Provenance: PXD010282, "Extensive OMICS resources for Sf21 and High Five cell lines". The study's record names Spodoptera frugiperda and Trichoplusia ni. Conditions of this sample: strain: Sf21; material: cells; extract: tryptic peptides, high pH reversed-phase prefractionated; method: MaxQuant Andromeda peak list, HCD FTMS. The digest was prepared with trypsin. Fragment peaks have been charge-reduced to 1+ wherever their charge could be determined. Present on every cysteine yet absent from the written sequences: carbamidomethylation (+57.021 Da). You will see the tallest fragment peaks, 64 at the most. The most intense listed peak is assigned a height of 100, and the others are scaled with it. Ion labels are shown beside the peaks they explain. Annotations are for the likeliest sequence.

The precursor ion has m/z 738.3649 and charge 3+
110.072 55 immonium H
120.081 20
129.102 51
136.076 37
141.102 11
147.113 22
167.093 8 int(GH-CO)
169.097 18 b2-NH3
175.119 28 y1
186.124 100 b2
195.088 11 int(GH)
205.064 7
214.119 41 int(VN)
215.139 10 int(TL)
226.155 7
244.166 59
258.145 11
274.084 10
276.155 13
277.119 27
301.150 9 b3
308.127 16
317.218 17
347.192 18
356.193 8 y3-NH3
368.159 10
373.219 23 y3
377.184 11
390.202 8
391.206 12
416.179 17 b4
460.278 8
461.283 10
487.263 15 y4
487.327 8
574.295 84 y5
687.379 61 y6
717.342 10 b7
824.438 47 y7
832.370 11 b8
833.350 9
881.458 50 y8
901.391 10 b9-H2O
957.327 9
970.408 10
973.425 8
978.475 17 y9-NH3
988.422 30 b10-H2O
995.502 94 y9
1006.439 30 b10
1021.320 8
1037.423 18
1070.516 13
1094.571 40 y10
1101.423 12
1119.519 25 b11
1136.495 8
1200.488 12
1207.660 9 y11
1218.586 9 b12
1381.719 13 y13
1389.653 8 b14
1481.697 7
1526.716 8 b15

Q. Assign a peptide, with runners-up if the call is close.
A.
- KGDDSTLDSSLVNGHISNPTR, 0.99

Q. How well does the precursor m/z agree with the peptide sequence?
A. The deviation from the calculated m/z of 738.3646 is +0.4 ppm.

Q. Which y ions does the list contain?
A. y1, y3, y4, y5, y6, y7, y8, y9, y10, y11 and y13.

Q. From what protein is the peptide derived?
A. LOW QUALITY PROTEIN: nuclear distribution protein nudE-like 1 (LOC118264110, A0A9R0E996, Spodoptera frugiperda), residues 184 to 204; number of other genes with the same peptide: 2.